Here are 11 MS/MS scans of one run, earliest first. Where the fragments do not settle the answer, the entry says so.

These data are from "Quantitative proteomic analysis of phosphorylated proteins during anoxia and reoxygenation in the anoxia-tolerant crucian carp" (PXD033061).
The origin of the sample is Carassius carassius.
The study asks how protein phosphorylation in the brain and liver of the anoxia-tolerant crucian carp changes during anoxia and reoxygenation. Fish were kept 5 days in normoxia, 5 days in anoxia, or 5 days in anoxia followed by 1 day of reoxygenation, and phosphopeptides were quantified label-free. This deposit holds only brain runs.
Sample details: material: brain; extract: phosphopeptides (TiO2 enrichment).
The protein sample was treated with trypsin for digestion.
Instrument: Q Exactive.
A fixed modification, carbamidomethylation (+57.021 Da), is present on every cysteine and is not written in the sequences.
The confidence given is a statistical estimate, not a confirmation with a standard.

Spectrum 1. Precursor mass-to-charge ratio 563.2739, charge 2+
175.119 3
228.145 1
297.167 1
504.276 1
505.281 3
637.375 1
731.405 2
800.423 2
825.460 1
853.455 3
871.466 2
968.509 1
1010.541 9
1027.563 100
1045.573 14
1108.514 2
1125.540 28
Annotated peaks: 175.119 y1 +R; 504.276 y4 +LSE; 731.405 y6 +QV; 228.145 b2 +RA; 800.423 y7-98; 871.466 y8-98; 297.167 b3-98; 637.375 b6-98; 853.455 b8-98; 1125.540 precursor
Best hit: RAS[+79.9663]QVLSER
Confidence: probable, 90%
Competing matches: none
Calculated mass: 1124.5339 Da
Observed mass: 1124.533 Da

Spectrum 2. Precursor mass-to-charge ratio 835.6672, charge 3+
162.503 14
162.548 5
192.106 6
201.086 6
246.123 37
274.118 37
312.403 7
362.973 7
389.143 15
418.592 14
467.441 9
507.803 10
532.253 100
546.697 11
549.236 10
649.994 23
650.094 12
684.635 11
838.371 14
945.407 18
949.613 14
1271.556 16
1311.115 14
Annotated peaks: 532.253 y4; 274.118 b2 +SW; 389.143 b3 +D; 945.407 y17-98^2; 246.123 a2
Best hit: SWDESQGS[+79.9663]NENVDTTKDPCQK
Confidence: unlikely, 15%
Competing matches: SWDESQGSNENVDTT[+79.9663]KDPCQK (unlikely, 15%); SWDESQGSNENVDT[+79.9663]TKDPCQK (unlikely, 15%); SWDES[+79.9663]QGSNENVDTTKDPCQK (unlikely, 10%)
Same sequence; the site is what is uncertain.
Observed mass: 2503.980 Da

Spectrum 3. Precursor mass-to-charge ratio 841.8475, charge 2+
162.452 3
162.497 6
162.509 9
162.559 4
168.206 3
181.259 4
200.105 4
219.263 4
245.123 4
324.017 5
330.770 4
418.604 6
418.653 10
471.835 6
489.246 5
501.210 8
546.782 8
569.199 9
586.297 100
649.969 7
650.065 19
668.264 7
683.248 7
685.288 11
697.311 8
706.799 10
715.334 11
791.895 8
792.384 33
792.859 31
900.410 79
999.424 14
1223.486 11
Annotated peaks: 489.246 y6; 586.297 y7 +P; 715.334 y8 +E; 900.410 y10 +GQ; 685.288 b7-98; 999.424 b10-98; 792.859 precursor-98^2
Best hit: VGS[+79.9663]MDNVGQEPGGGNGK
Confidence: probable, 90%
Competing matches: none
Calculated mass: 1681.6767 Da
Observed mass: 1681.680 Da

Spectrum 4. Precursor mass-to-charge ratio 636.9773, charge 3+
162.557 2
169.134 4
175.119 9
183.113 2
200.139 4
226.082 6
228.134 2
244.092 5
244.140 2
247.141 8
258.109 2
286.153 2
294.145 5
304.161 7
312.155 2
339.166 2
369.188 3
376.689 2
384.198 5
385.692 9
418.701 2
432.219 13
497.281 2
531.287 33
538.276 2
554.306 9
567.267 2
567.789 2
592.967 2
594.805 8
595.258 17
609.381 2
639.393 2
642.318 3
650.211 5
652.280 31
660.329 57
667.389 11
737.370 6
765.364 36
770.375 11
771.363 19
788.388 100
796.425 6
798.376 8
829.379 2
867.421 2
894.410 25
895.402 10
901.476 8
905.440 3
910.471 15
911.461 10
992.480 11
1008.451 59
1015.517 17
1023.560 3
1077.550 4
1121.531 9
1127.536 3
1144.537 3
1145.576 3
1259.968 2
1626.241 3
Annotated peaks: 175.119 y1 +R; 304.161 y2 +E; 432.219 y3 +Q; 531.287 y4 +V; 660.329 y5 +E; 788.388 y6 +Q; 901.476 y7 +I; 1015.517 y8 +N; 244.140 b2 +RS; 595.258 b5 +S[+79.9663]AI; 652.280 b6 +G; 765.364 b7 +I; 894.410 b8 +E; 1008.451 b9 +N; 1121.531 b10 +I; 286.153 y2-18; 642.318 y5-18; 770.375 y6-18; 771.363 y6-17; 385.692 y6-18^2; 1127.536 y9-17; 384.198 b4-98; 497.281 b5-98; 554.306 b6-98; 667.389 b7-98; 796.425 b8-98; 910.471 b9-98; 1023.560 b10-98; 567.267 a5; 737.370 a7; 200.139 internal NI-28; 226.082 internal EN-18; 228.134 internal NI; 244.092 internal EN; 258.109 internal QE
Best hit: RSS[+79.9663]AIGIENIQEVQER
Confidence: probable, 90%
Competing matches: RS[+79.9663]SAIGIENIQEVQER (unlikely, 5%)
Same sequence; the site is what is uncertain.
Calculated mass: 1907.9102 Da
Observed mass: 1907.910 Da

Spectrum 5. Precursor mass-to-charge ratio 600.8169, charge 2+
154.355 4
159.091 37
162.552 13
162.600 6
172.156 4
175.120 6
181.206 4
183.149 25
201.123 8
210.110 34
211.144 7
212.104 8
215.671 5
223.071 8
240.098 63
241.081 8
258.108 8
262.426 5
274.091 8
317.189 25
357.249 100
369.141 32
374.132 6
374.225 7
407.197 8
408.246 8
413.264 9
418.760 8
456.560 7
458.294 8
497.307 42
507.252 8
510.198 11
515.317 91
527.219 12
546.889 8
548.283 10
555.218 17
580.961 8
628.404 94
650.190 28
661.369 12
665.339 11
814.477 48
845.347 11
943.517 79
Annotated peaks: 357.249 y3 +PIK; 458.294 y4 +T; 515.317 y5 +G; 628.404 y6 +L; 814.477 y7 +W; 943.517 y8 +E; 258.108 b2 +EQ; 497.307 y5-18; 240.098 b2-18; 241.081 b2-17; 369.141 b3-18; 555.218 b4-18; 183.149 internal PI-28; 211.144 internal PI; 159.091 immonium W
Best hit: EQEWLGTPIK
Confidence: confident, 99%
Competing matches: none
Calculated mass: 1199.6186 Da
Observed mass: 1199.619 Da

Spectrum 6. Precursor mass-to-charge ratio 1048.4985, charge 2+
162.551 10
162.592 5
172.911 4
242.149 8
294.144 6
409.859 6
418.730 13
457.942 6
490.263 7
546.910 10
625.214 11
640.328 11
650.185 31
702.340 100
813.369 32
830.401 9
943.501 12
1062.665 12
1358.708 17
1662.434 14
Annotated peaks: 490.263 y4; 702.340 y6 +PD; 830.401 y7 +Q; 943.501 y8 +I; 1358.708 y12; 242.149 b2 +LQ; 625.214 b5 +S[+79.9663]TD; 813.369 y7-17; 640.328 b6-98
Best hit: LQS[+79.9663]TDLSQTVIQPDNQTK
Confidence: possible, 60%
Competing matches: LQST[+79.9663]DLSQTVIQPDNQTK (unlikely, 25%)
Same sequence; the site is what is uncertain.
Observed mass: 2094.982 Da

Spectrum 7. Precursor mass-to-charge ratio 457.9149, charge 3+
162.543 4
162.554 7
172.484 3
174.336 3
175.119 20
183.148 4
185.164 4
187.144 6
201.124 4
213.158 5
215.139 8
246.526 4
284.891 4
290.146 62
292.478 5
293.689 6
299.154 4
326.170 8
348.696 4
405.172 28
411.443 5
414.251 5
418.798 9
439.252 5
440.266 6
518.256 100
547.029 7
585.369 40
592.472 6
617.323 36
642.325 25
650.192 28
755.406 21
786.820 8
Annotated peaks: 175.119 y1 +R; 290.146 y2 +D; 405.172 y3 +D; 518.256 y4 +I; 617.323 y5 +V; 642.325 b6; 755.406 b7 +L; 299.154 b3-18; 185.164 internal LV-28; 213.158 internal LV; 326.170 internal PID; 439.252 internal PIDL
Best hit: GKMPIDLVIDDR
Confidence: confident, 99%
Competing matches: none
Calculated mass: 1370.7228 Da
Observed mass: 1370.723 Da

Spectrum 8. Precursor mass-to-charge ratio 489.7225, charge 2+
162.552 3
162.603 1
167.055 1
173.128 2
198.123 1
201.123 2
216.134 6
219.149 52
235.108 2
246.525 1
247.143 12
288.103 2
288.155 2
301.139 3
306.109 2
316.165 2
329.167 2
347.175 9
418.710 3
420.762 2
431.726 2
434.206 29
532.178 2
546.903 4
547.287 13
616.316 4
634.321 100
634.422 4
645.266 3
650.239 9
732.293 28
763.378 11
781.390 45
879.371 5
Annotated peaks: 532.178 y4; 645.266 y5 +L; 732.293 y6 +S; 879.371 y7 +F; 247.143 b2 +VF; 216.134 y2-98; 347.175 y3-98; 434.206 y4-98; 547.287 y5-98; 634.321 y6-98; 781.390 y7-98; 316.165 b3-18; 219.149 a2; 173.128 internal SL-28; 201.123 internal SL; 235.108 internal FS; 288.155 internal SLS
Best hit: VFSLSMS[+79.9663]K
Confidence: probable, 90%
Competing matches: VFSLS[+79.9663]MSK (unlikely, 10%)
Same sequence; the site is what is uncertain.
Calculated mass: 977.4293 Da
Observed mass: 977.430 Da

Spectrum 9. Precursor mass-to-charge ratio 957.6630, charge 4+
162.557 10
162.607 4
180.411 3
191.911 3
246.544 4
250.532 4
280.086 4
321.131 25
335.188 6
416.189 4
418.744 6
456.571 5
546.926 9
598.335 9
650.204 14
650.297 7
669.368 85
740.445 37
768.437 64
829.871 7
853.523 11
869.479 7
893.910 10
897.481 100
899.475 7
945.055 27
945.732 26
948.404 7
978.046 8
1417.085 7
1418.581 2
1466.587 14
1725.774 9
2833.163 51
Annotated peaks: 598.335 b6; 669.368 b7 +A; 335.188 b7^2; 768.437 b8 +V; 897.481 b9 +E; 893.910 y15-98^2; 2833.163 y23-98; 1417.085 y23-98^2; 740.445 a8; 869.479 a9
Best hit: RDVVAGAVEPTDEECEWQS[+79.9663]DREEEDLAEDLQK
Confidence: possible, 60%
Competing matches: none
Observed mass: 3826.623 Da

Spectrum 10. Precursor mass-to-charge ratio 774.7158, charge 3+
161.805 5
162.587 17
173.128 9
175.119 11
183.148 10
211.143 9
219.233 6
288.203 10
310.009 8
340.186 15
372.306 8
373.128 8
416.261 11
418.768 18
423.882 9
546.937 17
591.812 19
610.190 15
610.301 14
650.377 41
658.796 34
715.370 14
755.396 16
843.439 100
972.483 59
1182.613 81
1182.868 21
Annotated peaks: 175.119 y1 +R; 288.203 y2 +I; 416.261 y3 +Q; 843.439 y8; 972.483 y9 +E; 1182.613 y11 +PL; 591.812 y11^2; 755.396 b8-98; 173.128 a2; 183.148 internal PL-28; 211.143 internal PL; 340.186 internal PLE
Best hit: SLSS[+79.9663]PTVTLSSPLEGANNAQIR
Confidence: possible, 45%
Competing matches: S[+79.9663]LSSPTVTLSSPLEGANNAQIR (unlikely, 20%); SLS[+79.9663]SPTVTLSSPLEGANNAQIR (unlikely, 10%); SLSSPT[+79.9663]VTLSSPLEGANNAQIR (unlikely, 5%)
Same sequence; the site is what is uncertain.
Observed mass: 2321.126 Da

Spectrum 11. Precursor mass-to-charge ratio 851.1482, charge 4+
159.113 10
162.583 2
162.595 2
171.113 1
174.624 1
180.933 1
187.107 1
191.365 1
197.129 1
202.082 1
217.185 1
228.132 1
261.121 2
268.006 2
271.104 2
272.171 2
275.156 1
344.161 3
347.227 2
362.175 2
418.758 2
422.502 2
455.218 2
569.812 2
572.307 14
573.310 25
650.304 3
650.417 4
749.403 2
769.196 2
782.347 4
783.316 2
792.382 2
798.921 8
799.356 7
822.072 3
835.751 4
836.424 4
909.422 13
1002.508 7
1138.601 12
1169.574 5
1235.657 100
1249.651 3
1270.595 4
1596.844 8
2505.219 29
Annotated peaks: 347.227 y3 +LSK; 1138.601 y10; 569.812 y10^2; 1235.657 y11 +P; 1596.844 y14 +PYT; 798.921 y14^2; 2505.219 y23; 835.751 y23^3; 187.107 b2 +SV; 799.356 b8-98; 159.113 a2; 197.129 internal VP; 228.132 internal NL; 261.121 internal PY
Best hit: SVS[+79.9663]SDNLNPAGQSMTHVPYTPPEDLSHLLSK
Confidence: unlikely, 25%
Competing matches: SVSS[+79.9663]DNLNPAGQSMTHVPYTPPEDLSHLLSK (unlikely, 25%)
Same sequence; the site is what is uncertain.
Observed mass: 3400.564 Da